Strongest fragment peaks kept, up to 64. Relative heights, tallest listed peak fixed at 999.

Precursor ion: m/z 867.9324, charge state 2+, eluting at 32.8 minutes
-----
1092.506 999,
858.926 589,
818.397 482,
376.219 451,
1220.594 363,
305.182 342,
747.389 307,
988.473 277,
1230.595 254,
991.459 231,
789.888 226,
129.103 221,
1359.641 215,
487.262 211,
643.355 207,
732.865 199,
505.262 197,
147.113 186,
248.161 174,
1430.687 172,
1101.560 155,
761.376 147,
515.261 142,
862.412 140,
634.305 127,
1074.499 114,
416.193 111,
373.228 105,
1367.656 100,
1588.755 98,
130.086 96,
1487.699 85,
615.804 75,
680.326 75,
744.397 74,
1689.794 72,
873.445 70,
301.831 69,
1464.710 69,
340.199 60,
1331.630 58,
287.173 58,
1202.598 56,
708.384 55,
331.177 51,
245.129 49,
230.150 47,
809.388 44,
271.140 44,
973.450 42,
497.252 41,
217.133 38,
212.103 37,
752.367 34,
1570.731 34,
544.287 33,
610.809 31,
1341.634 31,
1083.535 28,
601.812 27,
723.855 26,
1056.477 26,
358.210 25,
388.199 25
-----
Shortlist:
1. VGGGPFKTEDLEEAGTK - secure, 99%
Modifications: none; Error: +1.8 ppm; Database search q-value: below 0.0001; Organism: Sordaria macrospora
Fragment matches:
ion	m/z
y1	147.113
y2	248.161
y3	305.182
y4	376.219
y5	505.262
y6	634.305
y7	747.389
y8	862.412
y9	991.459
y10	1092.506
y11	1220.594
y11^2	610.809
y12	1367.656
y13	1464.710
y13^2	732.865
y14^2	761.376
y15^2	789.888
y16^2	818.397
b4	271.140
b6	515.261
b7	643.355
b8	744.397
b9	873.445
b10	988.473
b11	1101.560
b12	1230.595
b12^2	615.804
b13	1359.641
b13^2	680.326
b14	1430.687
b15	1487.699
b16	1588.755
y1-NH3	130.086
y2-H2O	230.150
y3-H2O	287.173
y4-H2O	358.210
y9-H2O	973.450
y10-H2O	1074.499
y11-H2O	1202.598
y13-H2O^2	723.855
y14-H2O^2	752.367
y16-H2O^2	809.388
b6-H2O	497.252
b13-H2O	1341.634
b16-H2O	1570.731
a2	129.103
parent-H2O^2	858.926
int(GGP)	212.103
int(PF-CO)	217.133
int(PF)	245.129

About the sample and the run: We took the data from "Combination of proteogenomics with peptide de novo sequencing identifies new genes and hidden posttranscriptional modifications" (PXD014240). Source organism: Sordaria macrospora. Conditions of this sample: strain: R19027 (wild type); genotype: wild type; genome: PRJNA391581; material: mycelium; time: 7 days; medium: BMM liquid medium; method: trypsin digestion, pH 8. Enzymatic digestion was performed using trypsin.